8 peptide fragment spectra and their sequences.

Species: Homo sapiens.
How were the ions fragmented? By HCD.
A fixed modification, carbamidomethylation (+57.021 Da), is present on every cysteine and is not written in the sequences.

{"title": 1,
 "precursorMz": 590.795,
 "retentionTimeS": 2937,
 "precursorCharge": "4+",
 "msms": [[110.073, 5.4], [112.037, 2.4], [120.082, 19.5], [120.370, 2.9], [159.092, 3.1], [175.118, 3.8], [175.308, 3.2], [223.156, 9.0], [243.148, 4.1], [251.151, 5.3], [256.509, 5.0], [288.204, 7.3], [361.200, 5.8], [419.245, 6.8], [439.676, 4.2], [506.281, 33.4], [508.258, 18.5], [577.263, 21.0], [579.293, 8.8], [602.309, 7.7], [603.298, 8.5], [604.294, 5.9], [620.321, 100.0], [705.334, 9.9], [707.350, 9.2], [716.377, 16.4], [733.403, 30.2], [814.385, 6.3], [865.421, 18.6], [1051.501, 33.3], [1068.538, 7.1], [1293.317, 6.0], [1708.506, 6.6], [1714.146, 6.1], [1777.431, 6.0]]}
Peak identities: y1 +R (175.12) | y2 +L (288.20) | y3 +M (419.25) | y4 +S (506.28) | y5 +N (620.32) | y6 +L (733.40) | b2 +HI (251.15) | b4 +QE (508.26) | b5 +A (579.29) | b6 +Q (707.35) | b8 +SA (865.42) | b9 +W (1051.50) | b12²⁺ +KDD (705.33) | b14²⁺ +FA (814.39) | y5-H2O (602.31) | y5-NH3 (603.30) | y6-NH3 (716.38) | b3-H2O (361.20) | a2 (223.16) | imm H (110.07) | imm F (120.08) | imm W (159.09)
Best hit: HIQEAQSAWKDDFALNSMLR, probability 99%

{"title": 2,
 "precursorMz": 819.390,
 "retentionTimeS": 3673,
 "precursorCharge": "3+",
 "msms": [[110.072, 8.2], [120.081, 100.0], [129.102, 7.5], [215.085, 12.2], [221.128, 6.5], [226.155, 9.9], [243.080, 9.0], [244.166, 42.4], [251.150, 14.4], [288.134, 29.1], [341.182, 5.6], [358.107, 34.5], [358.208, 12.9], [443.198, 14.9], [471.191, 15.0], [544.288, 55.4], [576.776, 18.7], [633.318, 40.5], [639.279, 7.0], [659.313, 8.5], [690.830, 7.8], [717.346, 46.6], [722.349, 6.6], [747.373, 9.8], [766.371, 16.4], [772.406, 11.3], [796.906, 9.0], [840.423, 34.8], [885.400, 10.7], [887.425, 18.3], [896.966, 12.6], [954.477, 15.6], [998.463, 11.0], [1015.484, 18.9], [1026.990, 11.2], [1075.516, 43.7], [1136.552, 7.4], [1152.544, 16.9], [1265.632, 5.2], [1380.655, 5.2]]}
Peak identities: y2 +PK (244.17) | y3 +N (358.21) | y4 +W (544.29) | y5 +D (659.31) | y6 +L (772.41) | y7 +D (887.43) | y8 +Q (1015.48) | y9 +H (1152.54) | y9²⁺ (576.78) | y10 +I (1265.63) | y10²⁺ (633.32) | y11 +D (1380.66) | y11²⁺ (690.83) | y12²⁺ +L (747.37) | y13²⁺ +V (796.91) | y14²⁺ +S (840.42) | y15²⁺ +I (896.97) | y16²⁺ +D (954.48) | y18³⁺ +PC (722.35) | y1-H2O (129.10) | y2-H2O (226.16) | y3-NH3 (341.18) | y8-NH3 (998.46) | internal IH (251.15) | imm H (110.07) | imm F (120.08)
Best hit: [Carbamyl]-TFPCDISVLDIHQDLDWNPK, probability 99%

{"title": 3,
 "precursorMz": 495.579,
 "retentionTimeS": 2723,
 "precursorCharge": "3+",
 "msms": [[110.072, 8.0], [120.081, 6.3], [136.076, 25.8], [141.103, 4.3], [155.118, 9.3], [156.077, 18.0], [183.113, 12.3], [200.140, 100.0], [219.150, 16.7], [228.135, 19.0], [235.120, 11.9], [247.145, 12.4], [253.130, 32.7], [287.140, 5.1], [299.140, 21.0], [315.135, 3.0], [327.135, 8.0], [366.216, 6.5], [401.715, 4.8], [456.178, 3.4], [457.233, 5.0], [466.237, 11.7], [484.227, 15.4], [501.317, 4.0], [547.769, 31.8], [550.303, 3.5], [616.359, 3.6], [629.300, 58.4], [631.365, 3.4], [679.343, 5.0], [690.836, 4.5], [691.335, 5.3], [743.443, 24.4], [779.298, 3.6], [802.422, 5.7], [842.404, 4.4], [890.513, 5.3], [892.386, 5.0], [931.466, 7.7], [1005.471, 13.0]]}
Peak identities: y1 +H (156.08) | y2 +P (253.13) | y3 +L (366.22) | y5 +HI (616.36) | y7 +AD (802.42) | y7²⁺ (401.72) | y8 +E (931.47) | y8²⁺ (466.24) | y9²⁺ +Y (547.77) | y10²⁺ +Y (629.30) | b2 +NI (228.14) | y2-H2O (235.12) | y8-H2O²⁺ (457.23) | a2 (200.14) | internal YY-CO (299.14) | internal YY (327.14) | internal YYE (456.18) | imm H (110.07) | imm Y (136.08)
Best hit: NIYYEADHILPH, probability 99%

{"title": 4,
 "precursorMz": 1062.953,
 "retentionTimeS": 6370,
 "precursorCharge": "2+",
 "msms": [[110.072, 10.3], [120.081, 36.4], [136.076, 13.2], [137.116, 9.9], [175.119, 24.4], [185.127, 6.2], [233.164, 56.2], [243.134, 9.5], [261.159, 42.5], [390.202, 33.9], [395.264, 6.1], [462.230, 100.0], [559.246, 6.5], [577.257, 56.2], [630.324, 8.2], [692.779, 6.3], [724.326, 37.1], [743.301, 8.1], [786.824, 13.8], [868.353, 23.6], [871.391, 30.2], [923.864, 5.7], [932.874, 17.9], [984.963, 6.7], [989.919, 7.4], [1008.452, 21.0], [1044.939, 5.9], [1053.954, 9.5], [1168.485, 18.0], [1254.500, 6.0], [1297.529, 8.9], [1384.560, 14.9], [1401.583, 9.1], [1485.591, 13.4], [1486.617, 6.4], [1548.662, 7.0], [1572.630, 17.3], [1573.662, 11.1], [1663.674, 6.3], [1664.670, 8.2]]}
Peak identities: y1 +R (175.12) | y4 +GTE (462.23) | y5 +N[Deamidated] (577.26) | y6 +F (724.33) | y7 +F (871.39) | y8 +H (1008.45) | y9 +C (1168.49) | y10 +E (1297.53) | y11 +S (1384.56) | y11²⁺ (692.78) | y12 +T (1485.59) | y12²⁺ (743.30) | y13 +S (1572.63) | y13²⁺ (786.82) | y14²⁺ +Y (868.35) | y15²⁺ +E (932.87) | b2 +FL (261.16) | b3 +E (390.20) | b10 (1254.50) | b11 +F (1401.58) | b12 +F (1548.66) | b13 +N[Deamidated] (1663.67) | y5-H2O (559.25) | y15-H2O²⁺ (923.86) | a2 (233.16) | precursor-H2O²⁺ (1053.95) | internal LE (243.13) | imm H (110.07) | imm F (120.08) | imm Y (136.08) | b13+i (1664.67)
Best hit: FLEYSTSECHFFN[Deamidated]GTER, probability 99%

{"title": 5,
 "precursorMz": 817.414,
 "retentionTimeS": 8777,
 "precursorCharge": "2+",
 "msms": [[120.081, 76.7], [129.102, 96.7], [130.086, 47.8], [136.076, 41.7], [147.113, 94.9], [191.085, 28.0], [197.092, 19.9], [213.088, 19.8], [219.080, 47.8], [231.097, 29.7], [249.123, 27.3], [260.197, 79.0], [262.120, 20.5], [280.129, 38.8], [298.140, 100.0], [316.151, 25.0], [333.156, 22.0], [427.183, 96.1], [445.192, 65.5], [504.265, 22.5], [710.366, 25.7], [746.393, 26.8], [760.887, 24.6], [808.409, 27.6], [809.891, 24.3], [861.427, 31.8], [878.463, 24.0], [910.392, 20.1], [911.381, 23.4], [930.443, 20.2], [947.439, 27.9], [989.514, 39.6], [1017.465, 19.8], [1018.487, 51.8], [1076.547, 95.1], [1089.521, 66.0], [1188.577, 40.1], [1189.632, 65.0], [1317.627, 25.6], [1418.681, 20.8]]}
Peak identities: y1 +K (147.11) | y2 +L (260.20) | y4 +DE (504.27) | y6 +EL (746.39) | y7 +D (861.43) | y8 +K (989.51) | y9 +S (1076.55) | y10 +I (1189.63) | y1-H2O (129.10) | y1-NH3 (130.09) | precursor-H2O²⁺ (808.41)
Best hit: [Carbamyl]-ATTQISKDELDELK, probability 90%

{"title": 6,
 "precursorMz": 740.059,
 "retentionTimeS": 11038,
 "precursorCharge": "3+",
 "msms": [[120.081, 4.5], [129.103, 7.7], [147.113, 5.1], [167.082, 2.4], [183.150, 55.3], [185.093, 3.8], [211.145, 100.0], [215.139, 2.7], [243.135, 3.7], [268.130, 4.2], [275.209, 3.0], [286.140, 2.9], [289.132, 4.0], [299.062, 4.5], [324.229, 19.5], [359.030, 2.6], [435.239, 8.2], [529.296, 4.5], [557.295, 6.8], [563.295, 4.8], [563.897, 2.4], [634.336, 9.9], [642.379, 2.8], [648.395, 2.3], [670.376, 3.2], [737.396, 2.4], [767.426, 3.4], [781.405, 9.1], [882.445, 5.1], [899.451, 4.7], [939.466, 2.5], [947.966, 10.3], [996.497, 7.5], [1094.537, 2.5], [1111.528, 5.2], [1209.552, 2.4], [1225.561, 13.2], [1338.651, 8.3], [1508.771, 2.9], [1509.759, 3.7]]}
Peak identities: y1 +K (147.11) | y2 +K (275.21) | y3 +C (435.24) | y4 +Q (563.30) | y5 +A (634.34) | y6 +F (781.41) | y7 +T (882.45) | y8 +N (996.50) | y9 +D (1111.53) | y10 +N (1225.56) | y11 +L (1338.65) | y13 +GL (1508.77) | y16²⁺ +STT (899.45) | y17²⁺ +P (947.97) | b2 +PL (211.15) | b3 +L (324.23) | b8 (767.43) | y1-H2O (129.10) | y17-NH3²⁺ (939.47) | a2 (183.15) | internal PS-H2O (167.08) | internal PS (185.09) | internal PST-H2O (268.13) | internal PST (286.14) | internal CK (289.13) | internal PSTTGL (557.30) | imm F (120.08)
Best hit: PLLPSTTGLLNDNTFAQCKK, probability 99%

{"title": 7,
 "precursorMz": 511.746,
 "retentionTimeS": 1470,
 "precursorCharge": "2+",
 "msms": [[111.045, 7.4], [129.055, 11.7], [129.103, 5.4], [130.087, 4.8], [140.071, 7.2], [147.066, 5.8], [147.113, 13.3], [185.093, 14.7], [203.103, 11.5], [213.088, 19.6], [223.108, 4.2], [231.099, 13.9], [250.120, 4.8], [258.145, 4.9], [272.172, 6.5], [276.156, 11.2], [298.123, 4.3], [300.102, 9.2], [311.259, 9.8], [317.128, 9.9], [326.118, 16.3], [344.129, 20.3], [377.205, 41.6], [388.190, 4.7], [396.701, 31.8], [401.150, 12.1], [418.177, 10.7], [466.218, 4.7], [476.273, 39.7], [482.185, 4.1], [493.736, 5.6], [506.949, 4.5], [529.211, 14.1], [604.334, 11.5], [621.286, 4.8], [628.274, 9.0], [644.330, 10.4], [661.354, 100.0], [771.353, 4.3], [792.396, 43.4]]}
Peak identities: y1 +K (147.11) | y2 +E (276.16) | y3 +T (377.21) | y4 +V (476.27) | y5 +Q (604.33) | y6 +G (661.35) | y7 +M (792.40) | y7²⁺ (396.70) | b2 +ET (231.10) | y1-H2O (129.10) | y1-NH3 (130.09) | y2-H2O (258.15) | y6-NH3 (644.33) | y7-NH3²⁺ (388.19) | b2-H2O (213.09) | b3-H2O (344.13) | b4-H2O (401.15) | b5-H2O (529.21) | b6-H2O (628.27) | a2 (203.10) | internal MGQ (317.13) | internal TMGQ (418.18)
Best hit: ETMGQVTEK, probability 99%

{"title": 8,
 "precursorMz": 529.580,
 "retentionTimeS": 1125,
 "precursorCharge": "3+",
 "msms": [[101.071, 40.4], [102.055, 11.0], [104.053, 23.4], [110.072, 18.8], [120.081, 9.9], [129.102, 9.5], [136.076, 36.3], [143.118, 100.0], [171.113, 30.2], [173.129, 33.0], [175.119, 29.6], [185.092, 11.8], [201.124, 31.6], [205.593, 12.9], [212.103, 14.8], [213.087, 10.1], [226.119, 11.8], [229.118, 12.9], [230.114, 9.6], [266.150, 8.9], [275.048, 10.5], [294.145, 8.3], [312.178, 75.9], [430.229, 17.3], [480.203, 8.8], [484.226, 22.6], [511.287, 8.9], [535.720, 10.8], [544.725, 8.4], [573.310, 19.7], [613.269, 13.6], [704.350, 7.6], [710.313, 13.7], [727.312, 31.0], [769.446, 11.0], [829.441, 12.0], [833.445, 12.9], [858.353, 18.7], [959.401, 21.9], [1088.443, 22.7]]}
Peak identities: y1 +R (175.12) | y2 +H (312.18) | y4 +GD (484.23) | y5 +E (613.27) | y6 +N (727.31) | y7 +M (858.35) | y8 +T (959.40) | y8²⁺ (480.20) | y9 +E (1088.44) | y9²⁺ (544.73) | b2 +AV (171.11) | y3-NH3²⁺ (205.59) | y9-H2O²⁺ (535.72) | a2 (143.12) | internal TV-CO (173.13) | internal TV (201.12) | internal QT-H2O (212.10) | internal VE (229.12) | internal QT (230.11) | imm Q (101.07) | imm E (102.06) | imm M (104.05) | imm H (110.07)
Best hit: AVQTVETMNEGDHR, probability 99%